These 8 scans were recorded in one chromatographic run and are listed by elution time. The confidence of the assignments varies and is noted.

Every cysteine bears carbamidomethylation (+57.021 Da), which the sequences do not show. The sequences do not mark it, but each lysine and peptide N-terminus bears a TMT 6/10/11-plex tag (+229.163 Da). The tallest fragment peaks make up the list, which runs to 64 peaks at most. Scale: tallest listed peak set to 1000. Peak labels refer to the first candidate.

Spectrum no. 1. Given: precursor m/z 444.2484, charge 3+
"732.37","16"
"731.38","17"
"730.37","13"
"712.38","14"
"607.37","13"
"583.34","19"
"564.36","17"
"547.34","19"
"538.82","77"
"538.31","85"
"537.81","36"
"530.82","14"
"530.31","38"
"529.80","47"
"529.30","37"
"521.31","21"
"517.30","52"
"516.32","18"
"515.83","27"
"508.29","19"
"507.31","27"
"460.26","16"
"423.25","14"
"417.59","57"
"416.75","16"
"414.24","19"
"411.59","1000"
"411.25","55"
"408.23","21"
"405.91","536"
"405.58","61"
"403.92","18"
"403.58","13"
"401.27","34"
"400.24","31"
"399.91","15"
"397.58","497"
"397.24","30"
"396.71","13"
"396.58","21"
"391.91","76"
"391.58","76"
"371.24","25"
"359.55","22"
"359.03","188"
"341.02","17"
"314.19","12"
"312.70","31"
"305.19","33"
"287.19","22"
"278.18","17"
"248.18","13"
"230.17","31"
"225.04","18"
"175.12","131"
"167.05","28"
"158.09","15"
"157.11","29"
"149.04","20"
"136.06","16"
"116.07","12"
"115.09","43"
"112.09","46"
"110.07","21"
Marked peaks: imm(R-NH3) = 112.09; y1-H2O = 157.11; y1-NH3 = 158.09; y1 = 175.12; tag ion = 230.17; b1 = 287.19; b4-H3PO4 2+ = 305.19; y5 2+ = 312.70; y3 = 371.24; precursor-H3PO4 3+ = 411.59; internal RPRP = 507.31; y5-NH3 = 607.37
Sequence: GPS[+79.9663]RPRPVR
Confidence: 40%
Also possible: anything else (60%)

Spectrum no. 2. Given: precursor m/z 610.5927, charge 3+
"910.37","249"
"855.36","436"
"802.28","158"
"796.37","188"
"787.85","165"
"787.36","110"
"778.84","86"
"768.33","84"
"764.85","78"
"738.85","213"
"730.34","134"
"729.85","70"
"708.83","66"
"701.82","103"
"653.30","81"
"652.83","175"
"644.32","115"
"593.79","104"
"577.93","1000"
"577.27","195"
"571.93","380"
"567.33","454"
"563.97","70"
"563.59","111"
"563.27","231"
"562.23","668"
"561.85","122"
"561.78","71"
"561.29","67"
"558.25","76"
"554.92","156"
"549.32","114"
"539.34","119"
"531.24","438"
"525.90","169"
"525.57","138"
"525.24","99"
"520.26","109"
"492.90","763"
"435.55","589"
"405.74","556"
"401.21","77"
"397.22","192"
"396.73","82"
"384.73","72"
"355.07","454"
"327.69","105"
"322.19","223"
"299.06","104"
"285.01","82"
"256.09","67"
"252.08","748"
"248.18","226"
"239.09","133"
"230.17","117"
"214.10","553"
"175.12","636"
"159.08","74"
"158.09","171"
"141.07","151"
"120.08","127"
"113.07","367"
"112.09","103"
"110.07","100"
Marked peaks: no ion series assigned
Sequence: no confident match

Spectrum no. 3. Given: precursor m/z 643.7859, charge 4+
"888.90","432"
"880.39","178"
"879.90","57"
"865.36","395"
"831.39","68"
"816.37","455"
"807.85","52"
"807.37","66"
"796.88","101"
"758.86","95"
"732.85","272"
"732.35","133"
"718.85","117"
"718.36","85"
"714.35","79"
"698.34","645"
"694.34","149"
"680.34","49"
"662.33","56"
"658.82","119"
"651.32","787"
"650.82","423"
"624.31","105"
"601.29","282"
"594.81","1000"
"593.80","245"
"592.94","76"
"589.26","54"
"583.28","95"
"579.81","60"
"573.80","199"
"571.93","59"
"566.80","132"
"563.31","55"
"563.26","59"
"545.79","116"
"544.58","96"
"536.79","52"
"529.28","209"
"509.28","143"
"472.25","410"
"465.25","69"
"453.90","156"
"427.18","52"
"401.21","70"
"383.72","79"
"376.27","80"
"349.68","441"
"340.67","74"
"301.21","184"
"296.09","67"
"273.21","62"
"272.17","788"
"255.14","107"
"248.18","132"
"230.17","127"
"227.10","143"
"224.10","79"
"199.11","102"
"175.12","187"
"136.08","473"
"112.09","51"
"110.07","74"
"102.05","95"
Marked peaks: no ion series assigned
Sequence: no reliable match

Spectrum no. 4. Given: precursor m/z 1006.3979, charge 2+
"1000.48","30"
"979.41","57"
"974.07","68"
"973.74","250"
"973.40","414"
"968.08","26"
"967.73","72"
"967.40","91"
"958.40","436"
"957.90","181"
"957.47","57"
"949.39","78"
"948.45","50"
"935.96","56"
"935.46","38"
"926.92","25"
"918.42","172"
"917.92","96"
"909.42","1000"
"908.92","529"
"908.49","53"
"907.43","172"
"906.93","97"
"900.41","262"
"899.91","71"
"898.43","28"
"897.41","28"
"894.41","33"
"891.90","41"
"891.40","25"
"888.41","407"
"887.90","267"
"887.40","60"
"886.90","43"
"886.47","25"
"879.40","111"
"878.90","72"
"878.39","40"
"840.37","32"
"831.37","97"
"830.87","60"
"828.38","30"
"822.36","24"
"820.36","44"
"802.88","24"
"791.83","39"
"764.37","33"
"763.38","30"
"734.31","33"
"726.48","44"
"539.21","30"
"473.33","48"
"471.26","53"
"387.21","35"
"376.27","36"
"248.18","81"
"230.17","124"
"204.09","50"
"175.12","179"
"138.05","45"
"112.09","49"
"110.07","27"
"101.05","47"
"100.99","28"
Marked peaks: no ion series assigned
Sequence: not identified

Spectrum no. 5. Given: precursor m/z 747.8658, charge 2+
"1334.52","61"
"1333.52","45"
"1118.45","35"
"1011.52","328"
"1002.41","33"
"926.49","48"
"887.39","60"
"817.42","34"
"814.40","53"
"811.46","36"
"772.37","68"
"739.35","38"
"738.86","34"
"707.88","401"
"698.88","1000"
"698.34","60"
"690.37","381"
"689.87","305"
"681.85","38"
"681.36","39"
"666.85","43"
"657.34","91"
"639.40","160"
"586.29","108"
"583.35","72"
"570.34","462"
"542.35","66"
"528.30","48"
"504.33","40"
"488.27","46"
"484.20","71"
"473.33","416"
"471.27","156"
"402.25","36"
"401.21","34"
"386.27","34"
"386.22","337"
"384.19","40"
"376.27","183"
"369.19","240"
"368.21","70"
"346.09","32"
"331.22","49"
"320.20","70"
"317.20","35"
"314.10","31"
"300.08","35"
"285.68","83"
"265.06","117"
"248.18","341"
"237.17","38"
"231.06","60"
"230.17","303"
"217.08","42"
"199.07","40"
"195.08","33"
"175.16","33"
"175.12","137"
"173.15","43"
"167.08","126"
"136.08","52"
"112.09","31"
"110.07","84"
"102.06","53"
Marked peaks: imm(E) = 102.06; imm(R-NH3) = 112.09; imm(Y) = 136.08; y1 = 175.12; tag ion = 230.17; b1 = 317.20; y3-NH3 = 384.19; b2-H3PO4 = 386.22; y3 = 401.21; b2 = 484.20; precursor-H3PO4 2+ = 698.88; precursor-H2O 2+ = 738.86; precursor-NH3 2+ = 739.35; y7 = 817.42; y9 = 1011.52
Sequence: SS[+79.9663]PPPGYVPER
Confidence: 30%
Also possible: anything else (70%)

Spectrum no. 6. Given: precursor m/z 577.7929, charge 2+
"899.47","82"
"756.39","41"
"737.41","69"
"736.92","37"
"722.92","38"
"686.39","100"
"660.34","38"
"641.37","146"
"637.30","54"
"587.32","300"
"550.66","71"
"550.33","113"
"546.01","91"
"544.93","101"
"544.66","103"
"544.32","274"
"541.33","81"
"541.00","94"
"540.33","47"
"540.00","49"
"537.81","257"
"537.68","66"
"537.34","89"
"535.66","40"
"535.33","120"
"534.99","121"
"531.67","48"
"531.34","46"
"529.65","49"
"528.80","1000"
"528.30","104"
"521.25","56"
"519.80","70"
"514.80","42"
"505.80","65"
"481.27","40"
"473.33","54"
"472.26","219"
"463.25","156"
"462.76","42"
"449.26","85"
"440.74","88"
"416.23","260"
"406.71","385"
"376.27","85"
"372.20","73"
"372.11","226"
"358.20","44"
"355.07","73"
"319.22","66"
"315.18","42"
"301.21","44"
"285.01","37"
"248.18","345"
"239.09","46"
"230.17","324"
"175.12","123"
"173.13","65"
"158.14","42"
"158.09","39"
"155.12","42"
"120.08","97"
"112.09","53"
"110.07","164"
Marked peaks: no ion series assigned
Sequence: not identified

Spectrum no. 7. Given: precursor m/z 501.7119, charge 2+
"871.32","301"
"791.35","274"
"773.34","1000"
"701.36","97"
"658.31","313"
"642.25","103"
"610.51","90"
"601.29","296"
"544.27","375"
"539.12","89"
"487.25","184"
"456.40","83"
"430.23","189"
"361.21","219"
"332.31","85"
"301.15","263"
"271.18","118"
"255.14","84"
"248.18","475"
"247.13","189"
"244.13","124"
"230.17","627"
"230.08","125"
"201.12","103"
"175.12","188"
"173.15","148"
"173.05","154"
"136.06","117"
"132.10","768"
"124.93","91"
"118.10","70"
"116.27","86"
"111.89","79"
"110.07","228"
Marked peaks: y1 = 132.10; internal GD = 173.05; internal GGD = 230.08; tag ion = 230.17; y2 = 247.13; b1 = 361.21; b2-H3PO4 = 430.23; b3-H3PO4 = 487.25; b4-H3PO4 = 544.27; b5-H3PO4 = 601.29; b4 = 642.25; b6-H3PO4 = 658.31; b7-H3PO4 = 773.34; b7 = 871.32
Sequence: MS[+79.9663]GGGGDL
Confidence: 99%
Also possible: nothing close
Explained intensity: 63%; Backbone bonds with an ion: 4 of 7; Protein: Zinc finger CCCH-type-containing 7Bb (zc3h7bb, E7F4T4); Taxon: Danio rerio

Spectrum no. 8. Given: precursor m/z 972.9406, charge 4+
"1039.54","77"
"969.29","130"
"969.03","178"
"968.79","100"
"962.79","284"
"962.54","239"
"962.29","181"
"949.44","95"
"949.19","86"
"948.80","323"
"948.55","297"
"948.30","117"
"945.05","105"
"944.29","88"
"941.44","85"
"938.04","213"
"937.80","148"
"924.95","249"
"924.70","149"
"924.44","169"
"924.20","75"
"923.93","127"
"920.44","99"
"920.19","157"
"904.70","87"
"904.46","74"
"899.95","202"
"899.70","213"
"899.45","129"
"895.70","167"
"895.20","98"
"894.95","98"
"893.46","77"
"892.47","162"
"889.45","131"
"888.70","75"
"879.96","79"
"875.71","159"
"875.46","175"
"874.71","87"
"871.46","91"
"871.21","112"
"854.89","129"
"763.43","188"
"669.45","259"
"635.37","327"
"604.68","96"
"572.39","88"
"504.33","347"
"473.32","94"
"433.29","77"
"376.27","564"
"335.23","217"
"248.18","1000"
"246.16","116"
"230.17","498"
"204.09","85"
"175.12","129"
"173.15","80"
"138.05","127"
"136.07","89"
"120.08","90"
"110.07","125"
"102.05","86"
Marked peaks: no ion series assigned
Sequence: unassigned

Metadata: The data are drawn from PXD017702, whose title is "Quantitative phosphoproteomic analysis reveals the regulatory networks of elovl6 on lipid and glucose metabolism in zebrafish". Sampled organism(s): Danio rerio. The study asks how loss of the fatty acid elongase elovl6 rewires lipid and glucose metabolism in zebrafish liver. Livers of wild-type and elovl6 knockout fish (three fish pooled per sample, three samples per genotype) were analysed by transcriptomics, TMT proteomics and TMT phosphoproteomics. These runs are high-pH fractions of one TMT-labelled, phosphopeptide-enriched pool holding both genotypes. Liver lysis in 8 M urea, trypsin digestion, TMT labelling and pooling, high-pH reverse-phase fractionation into 6 fractions, IMAC phosphopeptide enrichment; nanoLC (EASY-nLC 1000) Q Exactive Plus DDA, HCD. Conditions of this sample: material: liver; extract: IMAC phosphopeptide enrichment; tmt mix: wild type and elovl6 knockout livers. Cleavage enzyme: trypsin. Note that the data were acquired on Q Exactive Plus with HCD fragmentation.